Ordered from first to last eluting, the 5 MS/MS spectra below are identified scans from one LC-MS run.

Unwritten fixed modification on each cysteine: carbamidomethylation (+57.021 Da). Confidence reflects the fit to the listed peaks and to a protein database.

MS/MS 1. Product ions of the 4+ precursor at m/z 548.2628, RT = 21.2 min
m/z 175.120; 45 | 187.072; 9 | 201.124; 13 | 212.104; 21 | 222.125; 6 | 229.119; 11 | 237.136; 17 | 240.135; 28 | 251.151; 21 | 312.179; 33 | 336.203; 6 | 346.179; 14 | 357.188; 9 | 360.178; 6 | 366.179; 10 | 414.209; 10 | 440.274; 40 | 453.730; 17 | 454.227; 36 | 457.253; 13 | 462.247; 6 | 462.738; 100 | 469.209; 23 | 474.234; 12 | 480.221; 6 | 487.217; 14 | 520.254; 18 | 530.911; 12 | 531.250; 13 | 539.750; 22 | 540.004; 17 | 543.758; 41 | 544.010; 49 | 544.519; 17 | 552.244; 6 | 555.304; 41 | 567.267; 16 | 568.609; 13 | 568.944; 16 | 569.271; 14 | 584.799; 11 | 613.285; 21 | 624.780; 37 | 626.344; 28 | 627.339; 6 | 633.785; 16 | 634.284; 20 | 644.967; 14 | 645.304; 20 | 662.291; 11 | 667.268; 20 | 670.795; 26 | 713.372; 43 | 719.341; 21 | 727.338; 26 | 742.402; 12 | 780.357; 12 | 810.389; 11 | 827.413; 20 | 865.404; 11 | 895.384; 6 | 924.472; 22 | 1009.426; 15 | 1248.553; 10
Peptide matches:
#1 EKNDIHLDADDPNSADKHR [high, 99%]
Chemical formula: C89H140N30O35 | Monoisotopic mass: 2189.0097 Da | Protein: Protein SCAF11 (SCAF11, Q99590) | Residues: 999-1017 | Neutral mass: 2189.022 Da
Matched peaks: 175.120 [y1]; 312.179 [y2]; 440.274 [y3]; 555.304 [y4]; 626.344 [y5]; 713.372 [y6]; 357.188 [y6(2+)]; 827.413 [y7]; 414.209 [y7(2+)]; 924.472 [y8]; 462.738 [y8(2+)]; 520.254 [y9(2+)]; 613.285 [y11(2+)]; 670.795 [y12(2+)]; 727.338 [y13(2+)]; 530.911 [y14(3+)]; 568.609 [y15(3+)]; 644.967 [y17(3+)]; 487.217 [b4]; 346.179 [b9(3+)]; 633.785 [b11(2+)]; 810.389 [y7-NH3]; 453.730 [y8-H2O(2+)]; 454.227 [y8-NH3(2+)]; 662.291 [y12-NH3(2+)]; 240.135 [b2-H2O]; 469.209 [b4-H2O]; 719.341 [b6-H2O]; 360.178 [b6-H2O(2+)]; 474.234 [b8-H2O(2+)]; 567.267 [b10-H2O(2+)]; 1248.553 [b11-H2O]; 624.780 [b11-H2O(2+)]; 543.758 [parent-H2O(4+)]; 544.010 [parent-NH3(4+)]; 187.072 [int. DA]; 201.124 [int. DI-CO]; 212.104 [int. PN]; 229.119 [int. DI]; 251.151 [int. IH]; 366.179 [int. DIH]; 480.221 [int. NDIH]; 531.250 [y14(3+) M+1]; 568.944 [y15(3+) M+1]; 634.284 [b11(2+) M+1]; 645.304 [y17(3+) M+1]

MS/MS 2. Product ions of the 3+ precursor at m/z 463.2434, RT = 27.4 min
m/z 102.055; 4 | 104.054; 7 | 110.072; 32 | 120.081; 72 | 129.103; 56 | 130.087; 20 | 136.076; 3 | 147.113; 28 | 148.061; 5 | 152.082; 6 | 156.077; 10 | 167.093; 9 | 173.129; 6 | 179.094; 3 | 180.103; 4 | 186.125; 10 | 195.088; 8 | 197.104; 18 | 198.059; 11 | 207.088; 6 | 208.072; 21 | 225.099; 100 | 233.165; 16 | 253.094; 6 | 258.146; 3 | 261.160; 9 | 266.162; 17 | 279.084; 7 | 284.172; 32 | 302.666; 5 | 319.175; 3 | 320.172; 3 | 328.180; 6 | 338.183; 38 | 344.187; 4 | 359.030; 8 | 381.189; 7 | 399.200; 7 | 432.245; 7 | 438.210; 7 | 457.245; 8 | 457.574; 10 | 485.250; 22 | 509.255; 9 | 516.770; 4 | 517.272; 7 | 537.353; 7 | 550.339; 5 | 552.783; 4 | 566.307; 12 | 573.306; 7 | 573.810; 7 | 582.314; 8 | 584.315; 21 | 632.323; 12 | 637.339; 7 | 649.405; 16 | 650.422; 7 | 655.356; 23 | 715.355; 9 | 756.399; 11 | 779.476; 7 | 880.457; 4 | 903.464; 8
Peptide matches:
#1 SHLFFTAGKDHK [high, 99%]
Chemical formula: C64H94N18O17 | Monoisotopic mass: 1386.7044 Da | Protein: WD repeat-containing protein 3 (WDR3, Q9UNX4) | Residues: 645-656 | Neutral mass: 1386.708 Da
Matched peaks: 147.113 [y1]; 284.172 [y2]; 399.200 [y3]; 584.315 [y5]; 655.356 [y6]; 328.180 [y6(2+)]; 756.399 [y7]; 903.464 [y8]; 582.314 [y10(2+)]; 225.099 [b2]; 338.183 [b3]; 485.250 [b4]; 632.323 [b5]; 552.783 [b10(2+)]; 129.103 [y1-H2O]; 130.087 [y1-NH3]; 266.162 [y2-H2O]; 381.189 [y3-H2O]; 566.307 [y5-H2O]; 637.339 [y6-H2O]; 319.175 [y6-H2O(2+)]; 516.770 [y9-H2O(2+)]; 573.306 [y10-H2O(2+)]; 573.810 [y10-NH3(2+)]; 207.088 [b2-H2O]; 320.172 [b3-H2O]; 715.355 [b6-H2O]; 197.104 [a2]; 457.245 [parent-H2O(3+)]; 457.574 [parent-NH3(3+)]; 186.125 [int. GK]; 233.165 [int. LF-CO]; 253.094 [int. DH]; 261.160 [int. LF]; 438.210 [int. GKDH]; 110.072 [immonium H]; 120.081 [immonium F]

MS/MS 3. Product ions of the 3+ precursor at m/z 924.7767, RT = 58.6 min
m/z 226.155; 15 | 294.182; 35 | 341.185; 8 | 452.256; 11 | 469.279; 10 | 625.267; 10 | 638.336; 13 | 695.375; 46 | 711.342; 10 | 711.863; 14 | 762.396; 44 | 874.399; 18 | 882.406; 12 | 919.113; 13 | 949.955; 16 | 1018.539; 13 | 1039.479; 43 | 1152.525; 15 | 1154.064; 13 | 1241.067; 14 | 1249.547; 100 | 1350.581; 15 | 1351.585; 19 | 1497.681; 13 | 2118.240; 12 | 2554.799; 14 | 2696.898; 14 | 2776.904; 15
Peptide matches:
#1 KPKDPEPPEKEFTPYDYSQSDFK [fairly high, 90%]
Chemical formula: C127H182N28O42 | Monoisotopic mass: 2771.2966 Da | Protein: Exosome complex component 10 (EXOSC10, Q01780) | Residues: 804-826 | Neutral mass: 2771.308 Da
Matched peaks: 294.182 [y2]; 711.342 [y6]; 874.399 [y7]; 1249.547 [y10]; 625.267 [y10(2+)]; 1350.581 [y11]; 1497.681 [y12]; 1039.479 [y17(2+)]; 1152.525 [y19(2+)]; 226.155 [b2]; 469.279 [b4]; 695.375 [b6]; 1018.539 [b9]; 638.336 [b11(2+)]; 711.863 [b12(2+)]; 762.396 [b13(2+)]; 949.955 [b16(2+)]; 452.256 [b4-NH3]; 919.113 [parent-NH3(3+)]; 341.185 [int. PKD]; 1351.585 [y11 M+1]

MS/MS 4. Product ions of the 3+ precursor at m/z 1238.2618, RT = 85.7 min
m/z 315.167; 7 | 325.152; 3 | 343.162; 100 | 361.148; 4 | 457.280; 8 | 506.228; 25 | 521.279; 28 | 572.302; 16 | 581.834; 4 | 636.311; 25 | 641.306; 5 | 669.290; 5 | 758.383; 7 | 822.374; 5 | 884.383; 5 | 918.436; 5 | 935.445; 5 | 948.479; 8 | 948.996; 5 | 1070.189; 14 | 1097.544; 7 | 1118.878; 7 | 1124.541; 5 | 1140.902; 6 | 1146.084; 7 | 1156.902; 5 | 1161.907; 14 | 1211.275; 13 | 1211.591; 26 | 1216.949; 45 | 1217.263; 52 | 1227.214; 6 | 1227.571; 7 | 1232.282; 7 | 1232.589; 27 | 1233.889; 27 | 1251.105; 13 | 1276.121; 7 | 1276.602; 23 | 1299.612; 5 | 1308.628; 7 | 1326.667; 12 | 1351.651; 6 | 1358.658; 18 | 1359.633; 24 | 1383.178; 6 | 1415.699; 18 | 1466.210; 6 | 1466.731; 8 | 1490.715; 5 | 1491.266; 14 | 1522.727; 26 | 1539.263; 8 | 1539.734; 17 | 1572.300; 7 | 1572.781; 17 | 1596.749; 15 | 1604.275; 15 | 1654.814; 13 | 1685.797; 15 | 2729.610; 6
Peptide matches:
#1 NDLYYNTITNFSEKDRPENVHGGILADDM(ox)GLGK [fairly high, 90%]
Chemical formula: C160H246N44O56S | Monoisotopic mass: 3711.7475 Da | Protein: Helicase-like transcription factor (HLTF, Q14527) | Residues: 268-300 | Neutral mass: 3711.764 Da
Matched peaks: 521.279 [y5]; 636.311 [y6]; 822.374 [y8]; 935.445 [y9]; 1299.612 [y13]; 1251.105 [y23(2+)]; 1358.658 [y25(2+)]; 1522.727 [y28(2+)]; 1604.275 [y29(2+)]; 1685.797 [y30(2+)]; 1161.907 [y31(3+)]; 343.162 [b3]; 506.228 [b4]; 669.290 [b5]; 884.383 [b7]; 1359.633 [b11]; 1276.121 [b21(2+)]; 1539.263 [b27(2+)]; 1596.749 [b28(2+)]; 457.280 [y5-CH4SO]; 572.302 [y6-CH4SO]; 918.436 [y9-NH3]; 641.306 [y13-H2O(2+)]; 1326.667 [y25-CH4SO(2+)]; 325.152 [b3-H2O]; 315.167 [a3]; 1232.589 [parent-NH3(3+)]

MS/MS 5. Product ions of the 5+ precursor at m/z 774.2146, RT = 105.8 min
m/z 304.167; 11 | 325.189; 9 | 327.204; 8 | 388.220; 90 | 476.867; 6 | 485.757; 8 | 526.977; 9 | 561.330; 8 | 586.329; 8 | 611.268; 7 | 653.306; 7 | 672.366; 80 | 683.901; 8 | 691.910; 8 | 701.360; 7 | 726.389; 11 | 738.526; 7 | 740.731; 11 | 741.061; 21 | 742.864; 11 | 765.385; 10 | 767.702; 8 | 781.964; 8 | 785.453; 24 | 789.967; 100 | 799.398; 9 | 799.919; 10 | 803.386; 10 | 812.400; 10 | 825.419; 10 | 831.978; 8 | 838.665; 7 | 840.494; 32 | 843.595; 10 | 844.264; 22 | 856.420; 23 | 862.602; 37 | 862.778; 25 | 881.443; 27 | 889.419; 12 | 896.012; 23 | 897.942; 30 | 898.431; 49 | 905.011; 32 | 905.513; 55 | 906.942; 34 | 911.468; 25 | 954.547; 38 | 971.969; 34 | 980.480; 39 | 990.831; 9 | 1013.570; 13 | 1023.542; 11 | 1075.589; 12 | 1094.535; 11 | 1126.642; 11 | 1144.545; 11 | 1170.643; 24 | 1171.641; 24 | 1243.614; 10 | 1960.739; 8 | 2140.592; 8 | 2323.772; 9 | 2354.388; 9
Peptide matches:
#1 AMDTPKPAVSDEKNINTFVETPVQKLDLLGNLPGSK [fairly high, 90%]
Chemical formula: C170H280N44O56S | Monoisotopic mass: 3866.0136 Da | Protein: Proliferation marker protein Ki-67 (MKI67, P46013) | Residues: 2386-2421 | Neutral mass: 3866.037 Da
Matched peaks: 388.220 [y4]; 672.366 [y7]; 785.453 [y8]; 1013.570 [y10]; 1126.642 [y11]; 691.910 [y13(2+)]; 789.967 [y15(2+)]; 526.977 [y15(3+)]; 840.494 [y16(2+)]; 905.011 [y17(2+)]; 954.547 [y18(2+)]; 812.400 [b8]; 911.468 [b9]; 742.864 [b14(2+)]; 799.398 [b15(2+)]; 856.420 [b16(2+)]; 906.942 [b17(2+)]; 980.480 [b18(2+)]; 1094.535 [b20(2+)]; 831.978 [y16-NH3(2+)]; 896.012 [y17-H2O(2+)]; 897.942 [b17-H2O(2+)]; 898.431 [b17-NH3(2+)]; 971.969 [b18-NH3(2+)]; 325.189 [int. PVQ]; 327.204 [int. TPK]; 905.513 [y17(2+) M+1]

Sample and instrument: Sample origin: Homo sapiens. Sample conditions: treatment: SP1 motif DNA; method: label-free; reduction/alkylation: TCEP and MMTS. Digestion enzyme: trypsin. Fragment ions were generated by HCD.